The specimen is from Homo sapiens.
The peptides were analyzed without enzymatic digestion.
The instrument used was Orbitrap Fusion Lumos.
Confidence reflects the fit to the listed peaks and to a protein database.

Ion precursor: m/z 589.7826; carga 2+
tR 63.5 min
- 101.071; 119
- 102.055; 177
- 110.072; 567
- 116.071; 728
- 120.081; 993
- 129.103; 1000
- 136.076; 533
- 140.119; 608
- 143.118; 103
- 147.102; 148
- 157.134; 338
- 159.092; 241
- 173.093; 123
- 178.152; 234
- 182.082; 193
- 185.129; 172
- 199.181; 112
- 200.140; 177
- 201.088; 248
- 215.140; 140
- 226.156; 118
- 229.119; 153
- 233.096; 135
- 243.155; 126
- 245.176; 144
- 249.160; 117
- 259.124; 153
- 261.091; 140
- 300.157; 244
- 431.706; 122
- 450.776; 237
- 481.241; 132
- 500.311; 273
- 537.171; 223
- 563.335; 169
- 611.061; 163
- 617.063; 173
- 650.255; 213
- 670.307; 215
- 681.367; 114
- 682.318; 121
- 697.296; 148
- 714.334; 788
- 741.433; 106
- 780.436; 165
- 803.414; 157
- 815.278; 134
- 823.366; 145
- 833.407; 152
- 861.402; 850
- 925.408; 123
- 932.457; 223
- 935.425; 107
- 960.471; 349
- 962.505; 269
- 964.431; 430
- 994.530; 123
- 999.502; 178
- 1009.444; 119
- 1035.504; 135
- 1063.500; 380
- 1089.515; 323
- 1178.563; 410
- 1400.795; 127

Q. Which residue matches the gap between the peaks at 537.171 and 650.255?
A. They sit 113.084 apart, and that matches leucine or isoleucine (L/I) (residue mass 113.084).

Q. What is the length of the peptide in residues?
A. The peptide has 9 residues.

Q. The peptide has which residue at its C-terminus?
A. P = proline.

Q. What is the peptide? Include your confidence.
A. {"MEM(ox)EIKWVP": "confident, 98%"}

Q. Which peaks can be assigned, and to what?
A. 102.055 = immonium E; 116.071 = y1; 159.092 = immonium W; 215.140 = y2; 233.096 = a2; 261.091 = b2; 537.171 = b4; 650.255 = b5; 964.431 = b7; 999.502 = b8-CH4SO; 1035.504 = a8; 1063.500 = b8; 1178.563 = precursor

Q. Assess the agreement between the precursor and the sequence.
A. m/z (calc) = 589.7829; error = -0.4 ppm.

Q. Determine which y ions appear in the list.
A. y1 and y2.

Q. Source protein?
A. ESF1 homolog (ESF1, Q9H501), residues 601 to 609.